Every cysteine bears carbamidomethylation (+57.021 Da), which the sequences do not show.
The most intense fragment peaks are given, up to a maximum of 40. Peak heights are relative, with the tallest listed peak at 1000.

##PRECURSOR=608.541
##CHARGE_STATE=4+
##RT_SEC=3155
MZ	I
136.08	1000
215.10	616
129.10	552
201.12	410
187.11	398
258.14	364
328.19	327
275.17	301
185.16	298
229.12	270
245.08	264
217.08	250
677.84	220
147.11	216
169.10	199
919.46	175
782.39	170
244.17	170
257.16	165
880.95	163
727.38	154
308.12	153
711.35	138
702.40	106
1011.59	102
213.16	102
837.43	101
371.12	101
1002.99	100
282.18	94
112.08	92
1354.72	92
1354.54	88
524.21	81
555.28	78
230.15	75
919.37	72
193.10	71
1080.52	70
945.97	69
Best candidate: VDLVDESGYVSGYKHAGTYDQK (low, 60%)
Neutral mass: 2430.135 Da
Identified fragments:
136.08 imm. Y
215.10 b2
129.10 y1-H2O
187.11 a2
258.14 y2-NH3
328.19 b3
275.17 y2
147.11 y1
257.16 y2-H2O
308.12 int SGY

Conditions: The sample was taken from Homo sapiens. Conditions of this sample: clinical group: histologically normal; time: adult; material: frontal cortex; extract: basic reversed-phase peptide fractionation; method: basic reversed-phase fractionation, LTQ Orbitrap Elite; fraction: 22. Digestion of the proteins employed trypsin. Fragmentation was carried out by HCD.